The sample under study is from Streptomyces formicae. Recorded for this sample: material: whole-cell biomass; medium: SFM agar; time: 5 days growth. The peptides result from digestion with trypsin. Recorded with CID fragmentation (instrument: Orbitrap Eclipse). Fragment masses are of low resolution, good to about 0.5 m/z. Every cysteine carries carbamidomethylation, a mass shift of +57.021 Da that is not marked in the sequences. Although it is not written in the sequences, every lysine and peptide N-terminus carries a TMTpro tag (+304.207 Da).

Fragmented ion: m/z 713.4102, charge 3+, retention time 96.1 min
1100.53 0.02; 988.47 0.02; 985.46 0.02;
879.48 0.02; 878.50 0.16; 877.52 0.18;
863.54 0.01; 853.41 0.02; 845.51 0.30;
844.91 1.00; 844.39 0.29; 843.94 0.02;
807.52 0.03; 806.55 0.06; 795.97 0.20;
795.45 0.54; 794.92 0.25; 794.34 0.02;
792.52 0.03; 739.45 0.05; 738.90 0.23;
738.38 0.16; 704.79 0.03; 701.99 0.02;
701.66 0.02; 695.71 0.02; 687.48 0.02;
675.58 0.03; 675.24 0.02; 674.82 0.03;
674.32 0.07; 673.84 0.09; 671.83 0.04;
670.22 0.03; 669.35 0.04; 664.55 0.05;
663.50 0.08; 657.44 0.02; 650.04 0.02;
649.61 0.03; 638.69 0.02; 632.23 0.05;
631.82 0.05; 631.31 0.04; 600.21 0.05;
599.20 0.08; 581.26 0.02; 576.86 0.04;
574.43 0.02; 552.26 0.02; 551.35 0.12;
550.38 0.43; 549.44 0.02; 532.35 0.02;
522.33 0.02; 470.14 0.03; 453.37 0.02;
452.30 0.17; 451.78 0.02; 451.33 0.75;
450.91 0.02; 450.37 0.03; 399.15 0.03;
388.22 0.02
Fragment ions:
ion	m/z
y1 +K	451.33
y2 +V	550.38
y3 +L	663.50
y4 +E	792.52
y8(2+)	631.31
b4	675.58
b5 +M	806.55
b6 +A	877.52
b10(2+)	673.84
b11(2+) +E	738.38
b12(2+) +L	794.92
b13(2+) +V	844.91
y5-H2O	845.51
y2 M+1	551.35
b5 M+1	807.52
Proposed peptides:
1. VTAVMAPWDAELVK 99%
Modifications: only the fixed ones; Monoisotopic mass: 2137.2102 Da; Precursor mass error: -0.7 ppm; Bond coverage: 7 of 13; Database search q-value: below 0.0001; Source protein: TolB protein (KY5_0227c, A0A291Q171); Protein positions: 900-913; Species: Streptomyces formicae; Observed mass: 2137.209 Da; Order not shown by the fragments: V1-V4, P7-A10